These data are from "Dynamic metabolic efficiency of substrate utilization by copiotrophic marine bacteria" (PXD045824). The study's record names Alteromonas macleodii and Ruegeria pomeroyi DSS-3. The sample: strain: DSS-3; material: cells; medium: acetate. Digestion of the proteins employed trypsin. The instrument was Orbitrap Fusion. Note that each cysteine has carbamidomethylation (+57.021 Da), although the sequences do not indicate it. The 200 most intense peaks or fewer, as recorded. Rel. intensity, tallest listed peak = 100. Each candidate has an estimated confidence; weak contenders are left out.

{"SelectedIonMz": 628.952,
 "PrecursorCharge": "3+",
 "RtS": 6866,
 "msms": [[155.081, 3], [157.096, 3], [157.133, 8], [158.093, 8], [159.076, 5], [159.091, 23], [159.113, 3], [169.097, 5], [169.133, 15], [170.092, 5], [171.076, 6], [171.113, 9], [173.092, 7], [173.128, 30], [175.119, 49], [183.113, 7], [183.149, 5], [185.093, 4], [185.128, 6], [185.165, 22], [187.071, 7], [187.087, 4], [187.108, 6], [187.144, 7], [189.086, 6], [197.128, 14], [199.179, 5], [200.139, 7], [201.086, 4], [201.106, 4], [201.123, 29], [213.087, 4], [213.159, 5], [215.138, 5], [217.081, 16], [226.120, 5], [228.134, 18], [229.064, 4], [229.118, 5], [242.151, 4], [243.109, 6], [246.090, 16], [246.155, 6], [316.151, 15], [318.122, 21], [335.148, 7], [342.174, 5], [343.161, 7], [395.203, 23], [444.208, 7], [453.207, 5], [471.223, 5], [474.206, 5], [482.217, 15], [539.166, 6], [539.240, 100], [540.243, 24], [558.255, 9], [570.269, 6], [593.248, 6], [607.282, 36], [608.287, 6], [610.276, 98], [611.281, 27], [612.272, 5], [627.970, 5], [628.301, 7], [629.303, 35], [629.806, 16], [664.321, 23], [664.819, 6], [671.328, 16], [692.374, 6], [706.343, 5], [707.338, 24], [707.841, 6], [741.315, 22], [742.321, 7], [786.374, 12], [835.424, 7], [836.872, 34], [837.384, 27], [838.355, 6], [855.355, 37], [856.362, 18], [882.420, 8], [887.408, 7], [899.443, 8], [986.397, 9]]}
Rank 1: TDVQNIDLMNMAGFCR (0.99)
PTMs: only the fixed ones
Formula: C77H125N23O26S3
Theoretical neutral mass: 1883.8328 Da
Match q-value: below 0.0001
Source protein: SMc04008-like domain-containing protein (SPO3602, Q5LMG1)
Taxon: Ruegeria pomeroyi
Observed mass: 1883.834 Da
Residues the ladder does not order: T1-D2
Fragment annotation:
  158.09 y1-NH3
  175.12 y1
  189.09 a2
  200.14 int. VQ-CO
  201.12 int. ID-CO
  217.08 b2
  228.13 int. VQ
  229.12 int. ID
  243.11 int. QN
  246.09 int. MN
  316.15 b3
  318.12 y2-NH3
  335.15 y2
  342.17 int. VQN
  343.16 int. DVQ
  444.21 b4
  482.22 y3
  539.24 y4
  540.24 y4 13C
  558.26 b5
  593.25 y5-NH3
  610.28 y5
  611.28 y5 13C
  671.33 b6
  741.32 y6
  742.32 y6 13C
  786.37 b7
  855.36 y7
  856.36 y7 13C
  882.42 b8-NH3
  899.44 b8
  986.40 y8